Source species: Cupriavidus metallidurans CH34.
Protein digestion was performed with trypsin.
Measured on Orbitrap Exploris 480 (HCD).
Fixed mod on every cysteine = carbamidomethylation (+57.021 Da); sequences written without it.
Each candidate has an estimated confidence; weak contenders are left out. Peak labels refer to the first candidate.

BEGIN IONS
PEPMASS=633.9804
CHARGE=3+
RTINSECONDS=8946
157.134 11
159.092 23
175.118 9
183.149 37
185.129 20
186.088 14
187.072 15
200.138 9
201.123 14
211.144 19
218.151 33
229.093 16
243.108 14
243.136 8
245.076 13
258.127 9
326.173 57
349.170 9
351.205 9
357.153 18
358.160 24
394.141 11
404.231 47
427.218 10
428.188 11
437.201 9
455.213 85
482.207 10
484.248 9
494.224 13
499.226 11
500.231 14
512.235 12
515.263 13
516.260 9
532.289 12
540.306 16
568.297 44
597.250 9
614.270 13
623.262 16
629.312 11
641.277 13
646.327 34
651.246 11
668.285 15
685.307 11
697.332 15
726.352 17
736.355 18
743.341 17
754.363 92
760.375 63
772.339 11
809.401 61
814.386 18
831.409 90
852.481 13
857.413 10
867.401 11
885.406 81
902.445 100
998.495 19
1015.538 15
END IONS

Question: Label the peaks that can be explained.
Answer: 218.15 is y2 | 404.23 is y3 | 532.29 is y4 | 646.33 is y5 | 760.38 is y6 | 831.41 is y7 | 902.45 is y8 | 1015.54 is y9 | 211.14 is b2 | 326.17 is b3 | 455.21 is b4 | 568.30 is b5 | 697.33 is b6 | 754.36 is b7 | 885.41 is b8 | 998.50 is b9 | 200.14 is y2-H2O | 201.12 is y2-NH3 | 515.26 is y4-NH3 | 629.31 is y5-NH3 | 743.34 is y6-NH3 | 814.39 is y7-NH3 | 437.20 is b4-H2O | 736.36 is b7-H2O | 867.40 is b8-H2O | 183.15 is a2 | 427.22 is a4 | 540.31 is a5 | 857.41 is a8 | 157.13 is LA-CO internal | 185.13 is LA internal | 186.09 is AN internal | 187.07 is EG internal | 229.09 is NN internal | 243.11 is NQ internal | 243.14 is EI internal | 245.08 is DE internal | 258.13 is WA internal | 357.15 is NNQ internal | 358.16 is LDE internal | 428.19 is ANNQ internal | 159.09 is imm W

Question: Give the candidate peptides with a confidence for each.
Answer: PLDEIEGMLAANNQWAK, 99%

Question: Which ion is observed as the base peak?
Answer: m/z 902.445, ion y8, the last 8 residues (AANNQWAK), charge 1+.

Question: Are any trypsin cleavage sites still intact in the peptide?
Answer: No missed cleavages.